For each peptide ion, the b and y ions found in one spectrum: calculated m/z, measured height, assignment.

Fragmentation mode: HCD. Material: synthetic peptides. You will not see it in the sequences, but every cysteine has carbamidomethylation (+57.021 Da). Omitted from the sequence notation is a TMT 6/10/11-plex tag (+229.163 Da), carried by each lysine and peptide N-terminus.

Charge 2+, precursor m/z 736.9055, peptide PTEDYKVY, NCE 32
• 428.27[0.100] (b2)
• 557.31[0.190] (b3)
• 596.83[0.540] (b6^2+)
• 638.41[0.230] (y3)
• 646.37[0.480] (b7^2+)
• 672.34[1.000] (b4)
• 801.47[0.730] (y4)
• 835.40[0.180] (b5)
• 916.50[0.150] (y5)
• 1045.54[0.150] (y6)
• 1146.59[0.130] (y7)

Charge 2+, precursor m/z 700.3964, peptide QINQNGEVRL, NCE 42
• 132.10[0.010] (y1)
• 288.20[0.110] (y2)
• 358.23[1.000] (b1)
• 387.27[0.550] (y3)
• 471.31[0.390] (b2)
• 516.31[0.030] (y4)
• 573.34[0.090] (y5)
• 585.36[0.340] (b3)
• 634.85[0.060] (b9^2+)
• 687.38[0.050] (y6)
• 713.41[0.210] (b4)
• 815.44[0.060] (y7)
• 827.46[0.130] (b5)
• 884.48[0.150] (b6)
• 929.48[0.340] (y8)
• 1013.52[0.230] (b7)
• 1042.56[0.160] (y9)

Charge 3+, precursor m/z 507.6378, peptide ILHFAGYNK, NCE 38
• 297.20[0.720] (b3^2+)
• 343.25[0.250] (b1)
• 370.74[0.160] (b4^2+)
• 376.28[0.240] (y1)
• 406.26[0.080] (b5^2+)
• 434.77[0.120] (b6^2+)
• 456.34[1.000] (b2)
• 490.32[0.370] (y2)
• 593.40[0.630] (b3)
• 653.38[0.120] (y3)
• 710.40[0.420] (y4)
• 740.47[0.020] (b4)
• 781.44[0.270] (y5)
• 811.50[0.010] (b5)
• 868.52[0.020] (b6)
• 928.51[0.040] (y6)

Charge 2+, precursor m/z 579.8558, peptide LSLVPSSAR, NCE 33
• 175.12[0.420] (y1)
• 246.16[0.040] (y2)
• 333.19[0.030] (y3)
• 343.25[0.350] (b1)
• 430.29[0.180] (b2)
• 517.27[0.340] (y5)
• 543.37[0.450] (b3)
• 616.34[0.150] (y6)
• 642.44[1.000] (b4)
• 729.43[0.130] (y7)
• 816.46[0.590] (y8)
• 826.52[0.080] (b6)
• 913.56[0.090] (b7)
• 984.59[0.130] (b8)

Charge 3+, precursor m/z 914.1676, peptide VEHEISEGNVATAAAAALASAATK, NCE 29
• 376.28[0.840] (y1)
• 458.28[0.090] (b2)
• 477.32[0.570] (y2)
• 527.27[0.070] (b7^2+)
• 548.36[0.840] (y3)
• 555.79[0.110] (b8^2+)
• 595.34[0.070] (b3)
• 612.81[0.600] (b9^2+)
• 619.40[0.520] (y4)
• 662.34[0.680] (b10^2+)
• 697.86[0.500] (b11^2+)
• 706.43[0.950] (y5)
• 724.38[0.110] (b4)
• 748.38[0.400] (b12^2+)
• 777.47[0.840] (y6)
• 783.90[0.340] (b13^2+)
• 819.42[1.000] (b14^2+)
• 837.47[0.180] (b5)
• 854.94[0.890] (b15^2+)
• 890.46[0.550] (b16^2+)
• 924.50[0.090] (b6)
• 925.98[0.320] (b17^2+)
• 961.59[0.370] (y8)
• 1032.63[0.190] (y9)
• 1053.54[0.100] (b7)
• 1103.66[0.190] (y10)
• 1174.70[0.100] (y11)
• 1224.61[0.120] (b9)
• 1323.67[0.200] (b10)
• 1394.71[0.150] (b11)

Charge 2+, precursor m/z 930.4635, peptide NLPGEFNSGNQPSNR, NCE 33
• 175.12[0.120] (y1)
• 289.16[0.030] (y2)
• 344.21[1.000] (b1)
• 376.19[0.010] (y3)
• 457.30[0.930] (b2)
• 473.25[0.230] (y4)
• 554.35[0.020] (b3)
• 601.31[0.040] (y5)
• 611.37[0.030] (b4)
• 702.32[0.060] (y13^2+)
• 715.35[0.020] (y6)
• 740.41[0.110] (b5)
• 758.86[0.030] (y14^2+)
• 772.37[0.040] (y7)
• 859.40[0.040] (y8)
• 887.48[0.040] (b6)
• 973.44[0.040] (y9)
• 1001.53[0.040] (b7)
• 1088.56[0.020] (b8)
• 1120.51[0.070] (y10)
• 1145.58[0.010] (b9)
• 1249.56[0.010] (y11)
• 1259.62[0.030] (b10)
• 1306.58[0.040] (y12)
• 1387.68[0.070] (b11)
• 1403.63[0.440] (y13)
• 1516.71[0.050] (y14)
• 1685.81[0.010] (b14)

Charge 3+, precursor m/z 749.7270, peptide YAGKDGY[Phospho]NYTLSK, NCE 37
• 376.28[0.190] (y1)
• 393.23[0.140] (b1)
• 439.78[0.110] (b4^2+)
• 463.31[0.250] (y2)
• 464.27[0.060] (b2)
• 497.29[1.000] (b5^2+)
• 521.29[0.030] (b3)
• 525.80[0.040] (b6^2+)
• 576.39[0.170] (y3)
• 647.32[0.030] (b7^2+)
• 677.44[0.160] (y4)
• 704.34[0.090] (b8^2+)
• 785.87[0.040] (b9^2+)
• 840.50[0.070] (y5)
• 892.46[0.030] (y11^2+)
• 927.97[0.060] (y12^2+)
• 936.45[0.010] (b12^2+)
• 954.55[0.040] (y6)
• 993.58[0.040] (b5)
• 1254.60[0.160] (y8)
• 1369.62[0.030] (y9)

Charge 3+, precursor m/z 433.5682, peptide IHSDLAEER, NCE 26
• 175.12[0.090] (y1)
• 240.66[0.320] (b2^2+)
• 284.18[0.140] (b3^2+)
• 304.16[0.200] (y2)
• 309.17[0.040] (y5^2+)
• 341.69[1.000] (b4^2+)
• 343.25[0.130] (b1)
• 398.23[0.250] (b5^2+)
• 433.20[0.130] (y3)
• 433.75[0.180] (b6^2+)
• 480.31[0.230] (b2)
• 498.27[0.070] (b7^2+)
• 504.24[0.530] (y4)
• 562.79[0.020] (b8^2+)
• 567.35[0.020] (b3)
• 617.33[0.330] (y5)
• 682.37[0.150] (b4)
• 732.35[0.200] (y6)
• 795.46[0.020] (b5)
• 819.38[0.160] (y7)

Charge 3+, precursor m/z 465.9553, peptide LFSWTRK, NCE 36
• 266.69[0.070] (y2^2+)
• 317.22[0.060] (y3^2+)
• 343.25[0.470] (b1)
• 376.28[0.810] (y1)
• 410.26[0.060] (y4^2+)
• 453.77[0.100] (y5^2+)
• 490.32[0.540] (b2)
• 510.80[0.160] (b6^2+)
• 527.31[0.440] (y6^2+)
• 577.35[1.000] (b3)
• 763.43[0.220] (b4)
• 864.48[0.140] (b5)
• 906.54[0.070] (y5)
• 1053.60[0.060] (y6)

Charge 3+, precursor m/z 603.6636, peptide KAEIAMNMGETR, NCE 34
• 175.12[0.300] (y1)
• 276.17[1.000] (y2)
• 294.22[0.150] (b1^2+)
• 329.74[0.130] (b2^2+)
• 394.26[0.880] (b3^2+)
• 450.80[0.340] (b4^2+)
• 462.23[0.110] (y4)
• 486.32[0.640] (b5^2+)
• 551.84[0.320] (b6^2+)
• 593.27[0.100] (y5)
• 608.86[0.930] (b7^2+)
• 674.38[0.230] (b8^2+)
• 702.89[0.340] (b9^2+)
• 707.31[0.170] (y6)
• 767.41[0.630] (b10^2+)
• 787.51[0.050] (b3)
• 817.94[0.140] (b11^2+)
• 838.35[0.190] (y7)
• 909.39[0.230] (y8)
• 971.63[0.070] (b5)
• 1022.48[0.110] (y9)